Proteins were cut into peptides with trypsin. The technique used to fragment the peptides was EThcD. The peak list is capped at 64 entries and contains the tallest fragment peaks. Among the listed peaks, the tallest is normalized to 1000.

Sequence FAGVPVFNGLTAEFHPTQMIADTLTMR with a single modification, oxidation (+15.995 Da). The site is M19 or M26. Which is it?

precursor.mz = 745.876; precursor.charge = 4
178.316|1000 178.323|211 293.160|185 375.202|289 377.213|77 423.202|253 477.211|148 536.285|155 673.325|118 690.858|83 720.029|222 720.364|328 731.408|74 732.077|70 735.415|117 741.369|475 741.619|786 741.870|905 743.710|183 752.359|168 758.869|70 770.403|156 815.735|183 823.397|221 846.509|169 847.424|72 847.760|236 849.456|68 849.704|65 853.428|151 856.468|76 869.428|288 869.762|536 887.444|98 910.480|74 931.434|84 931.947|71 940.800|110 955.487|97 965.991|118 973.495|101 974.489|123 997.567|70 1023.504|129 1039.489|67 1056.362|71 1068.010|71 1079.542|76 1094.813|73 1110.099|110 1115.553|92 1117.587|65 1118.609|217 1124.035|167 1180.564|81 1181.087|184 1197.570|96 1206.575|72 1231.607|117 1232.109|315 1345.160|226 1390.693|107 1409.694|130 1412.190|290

Modification at M26 explains y3+ at 423.202, y7+ at 823.397 and c22++ at 1181.087; modification at M19 does not. The position is M26, as in FAGVPVFNGLTAEFHPTQMIADTLTM(+15.99)R.

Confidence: high, 99%
Annotation: 423.202 [y3+], 536.285 [y4+], 752.359 [y6+], 823.397 [y7+], 869.428 [y23+++], 931.434 [z16++], 1124.035 [z20++], 1197.570 [z21++], 1345.160 [z24++], 375.202 [b4+], 1079.542 [b20++], 293.160 [c3+], 735.415 [c7+], 849.456 [c8+], 965.991 [c18++], 1181.087 [c22++], 1231.607 [c23++], 1412.190 [c26++], 1180.564 [z10+H+], 741.369 [p-H2O++++], 741.619 [p-NH3++++], 741.870 [p-NH3++++ isotope], 869.762 [y23+++ isotope], 1232.109 [c23++ isotope]